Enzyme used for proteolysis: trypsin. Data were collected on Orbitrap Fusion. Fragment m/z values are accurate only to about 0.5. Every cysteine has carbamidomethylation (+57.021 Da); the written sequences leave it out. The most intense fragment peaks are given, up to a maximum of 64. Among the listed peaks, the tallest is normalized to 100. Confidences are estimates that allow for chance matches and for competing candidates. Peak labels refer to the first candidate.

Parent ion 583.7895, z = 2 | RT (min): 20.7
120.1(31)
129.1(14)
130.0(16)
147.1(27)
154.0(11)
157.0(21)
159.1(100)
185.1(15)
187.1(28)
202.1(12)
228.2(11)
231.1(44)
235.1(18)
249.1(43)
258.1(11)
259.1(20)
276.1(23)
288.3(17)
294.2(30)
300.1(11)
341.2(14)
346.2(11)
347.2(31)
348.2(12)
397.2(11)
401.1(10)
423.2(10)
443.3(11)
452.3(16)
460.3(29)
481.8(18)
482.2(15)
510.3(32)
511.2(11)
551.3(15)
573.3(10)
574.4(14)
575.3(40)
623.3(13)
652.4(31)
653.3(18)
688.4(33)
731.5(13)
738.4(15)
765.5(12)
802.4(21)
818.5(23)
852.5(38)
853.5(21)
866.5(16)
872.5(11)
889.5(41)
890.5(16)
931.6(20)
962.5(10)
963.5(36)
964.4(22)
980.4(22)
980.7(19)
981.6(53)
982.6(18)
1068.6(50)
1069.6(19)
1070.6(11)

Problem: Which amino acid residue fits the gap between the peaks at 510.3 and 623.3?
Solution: Observed difference: 113.0. Matching residue: leucine or isoleucine (L/I). Residue mass: 113.1.

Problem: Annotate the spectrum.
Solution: 120.1: immonium F, 129.1: y1-H2O+, 147.1: y1+, 159.1: a2+, 187.1: b2+, 276.1: y2-H2O+, 294.2: y2+, 401.1: a4+, 423.2: y3+, 510.3: y4+, 511.2: y4+ 13C, 623.3: y5+, 738.4: y6+, 852.5: y7+, 853.5: y7+ 13C, 963.5: y8-NH3+, 964.4: y8-NH3+ 13C, 980.4: y8+

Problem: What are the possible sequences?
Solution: SVQNDLSEFK (confidence 99%)

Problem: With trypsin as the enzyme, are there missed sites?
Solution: No, none.

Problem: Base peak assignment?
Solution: The signal at m/z 159.1 corresponds to a2+, namely the first 2 residues (SV), charge 1+, minus CO.

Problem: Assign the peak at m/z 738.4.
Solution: The signal at m/z 738.4 corresponds to y6+, namely the last 6 residues (DLSEFK), charge 1+.

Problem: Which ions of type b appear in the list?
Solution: b2.